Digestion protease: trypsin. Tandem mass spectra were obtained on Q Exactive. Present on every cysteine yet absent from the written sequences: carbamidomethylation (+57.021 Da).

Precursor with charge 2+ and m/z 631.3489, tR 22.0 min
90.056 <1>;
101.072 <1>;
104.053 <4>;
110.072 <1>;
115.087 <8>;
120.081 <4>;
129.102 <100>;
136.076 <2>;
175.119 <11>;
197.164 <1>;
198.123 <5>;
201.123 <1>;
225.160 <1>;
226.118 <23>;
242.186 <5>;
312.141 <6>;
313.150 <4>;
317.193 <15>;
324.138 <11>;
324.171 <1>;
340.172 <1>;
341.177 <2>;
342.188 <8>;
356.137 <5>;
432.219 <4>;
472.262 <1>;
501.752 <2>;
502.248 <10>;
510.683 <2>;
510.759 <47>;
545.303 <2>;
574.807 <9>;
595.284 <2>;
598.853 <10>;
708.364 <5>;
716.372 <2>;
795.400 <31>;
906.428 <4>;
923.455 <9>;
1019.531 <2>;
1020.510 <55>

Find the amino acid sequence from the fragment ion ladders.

Since the precursor at m/z 631.3489 has charge 2+, its neutral mass is 1260.683 Da.

In the y series, reading runs from the C-terminus and begins at water plus a proton (19.018):
y1 175.119: +156.101 = R
y3 317.193: +142.074 = tentatively A + A
y4 432.219: +115.026 = D
y5 545.303: +113.084 = L/I
y6 708.364: +163.061 = Y
y7 795.400: +87.036 = S
y8 923.455: +128.055 = Q
y9 1020.510: +97.055 = P
Last y ion to whole peptide (MH+): 241.18 = maybe K + L/I; order not shown

The steps fix <gap 241.18>PQSYLD<gap 142.074>R, where a mass stands for residues that they leave open. Each L may be isoleucine.

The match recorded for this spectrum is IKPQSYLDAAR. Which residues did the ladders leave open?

241.18 Da is IK, whose residues add up to 241.179.
142.074 Da is AA, whose residues add up to 142.074.
Peptide mass: 1260.683 Da (calculated).

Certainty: confident, 99%
Ion assignments: 175.119 y1, 317.193 y3, 432.219 y4, 545.303 y5, 708.364 y6, 795.400 y7, 923.455 y8, 1020.510 y9, 510.759 y9++, 574.807 y10++, 242.186 b2, 906.428 y8-NH3, 501.752 y9-H2O++, 502.248 y9-NH3++, 225.160 b2-NH3, 198.123 int PQ-CO, 226.118 int PQ, 313.150 int PQS, 101.072 imm(Q), 136.076 imm(Y)